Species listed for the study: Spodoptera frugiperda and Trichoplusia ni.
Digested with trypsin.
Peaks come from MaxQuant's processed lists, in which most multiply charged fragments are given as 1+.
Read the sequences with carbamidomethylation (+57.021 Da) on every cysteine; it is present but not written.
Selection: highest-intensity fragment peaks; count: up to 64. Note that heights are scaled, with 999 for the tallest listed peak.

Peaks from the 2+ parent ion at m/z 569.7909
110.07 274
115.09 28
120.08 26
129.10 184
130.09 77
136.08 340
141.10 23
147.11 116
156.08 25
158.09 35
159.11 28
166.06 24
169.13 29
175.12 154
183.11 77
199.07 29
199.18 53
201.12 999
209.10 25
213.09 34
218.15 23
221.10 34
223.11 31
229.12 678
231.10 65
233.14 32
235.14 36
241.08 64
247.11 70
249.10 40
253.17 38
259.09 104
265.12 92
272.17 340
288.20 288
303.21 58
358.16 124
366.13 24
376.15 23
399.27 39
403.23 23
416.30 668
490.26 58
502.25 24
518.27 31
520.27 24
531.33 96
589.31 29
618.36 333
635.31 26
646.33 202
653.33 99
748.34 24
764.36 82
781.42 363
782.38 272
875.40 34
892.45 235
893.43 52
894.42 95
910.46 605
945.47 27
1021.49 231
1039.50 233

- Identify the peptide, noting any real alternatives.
  VEEYSDLRK
Conf.: near certain, 99%

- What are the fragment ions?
  129.10 is y1-H2O; 130.09 is y1-NH3; 136.08 is imm. Y; 147.11 is y1; 201.12 is a2; 229.12 is b2; 231.10 is EE-CO internal; 241.08 is EE-H2O internal; 259.09 is EE internal; 303.21 is y2; 358.16 is b3; 366.13 is YSD internal; 399.27 is y3-NH3; 416.30 is y3; 531.33 is y4; 618.36 is y5; 781.42 is y6; 892.45 is y7-H2O; 893.43 is y7-NH3; 910.46 is y7; 1021.49 is y8-H2O; 1039.50 is y8

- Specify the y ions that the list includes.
  y1, y2, y3, y4, y5, y6, y7 and y8.